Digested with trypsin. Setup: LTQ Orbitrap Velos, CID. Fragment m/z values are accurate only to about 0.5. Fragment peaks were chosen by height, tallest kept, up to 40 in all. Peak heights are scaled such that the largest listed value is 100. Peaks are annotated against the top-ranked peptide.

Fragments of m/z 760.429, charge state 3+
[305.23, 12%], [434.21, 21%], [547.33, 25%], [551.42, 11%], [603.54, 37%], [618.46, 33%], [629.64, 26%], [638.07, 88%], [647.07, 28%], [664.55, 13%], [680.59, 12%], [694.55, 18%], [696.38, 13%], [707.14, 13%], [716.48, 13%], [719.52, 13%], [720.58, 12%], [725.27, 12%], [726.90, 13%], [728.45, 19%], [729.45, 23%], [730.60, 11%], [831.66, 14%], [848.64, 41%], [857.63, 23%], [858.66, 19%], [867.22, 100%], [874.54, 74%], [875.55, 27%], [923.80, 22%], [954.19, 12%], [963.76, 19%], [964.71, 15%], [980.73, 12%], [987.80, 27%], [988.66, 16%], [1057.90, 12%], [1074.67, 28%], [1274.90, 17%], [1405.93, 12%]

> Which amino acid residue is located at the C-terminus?
That is lysine (K).

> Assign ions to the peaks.
y(3) (305.23); y(4) (434.21); y(5) (547.33); y(6) (618.46); y(8) (874.54); y(10) (1074.67); y(13)^2 (716.48); b(5) (551.42); b(6) (664.55); b(8) (848.64); b(9) (963.76); b(11)^2 (603.54); b(12)^2 (647.07); b(13) (1405.93); b(16)^2 (867.22); b(17)^2 (923.80); y(7)-H2O (728.45); y(7)-NH3 (729.45); b(12)-H2O^2 (638.07); b(13)-H2O^2 (694.55); b(15)^2 or b(8)-NH3 (831.66); y(7)-NH3 13C (730.60); y(8) 13C (875.55); b(9) 13C (964.71)

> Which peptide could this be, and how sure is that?
1) VPLLQIALDNQSIQQAIESAK	firm, 99%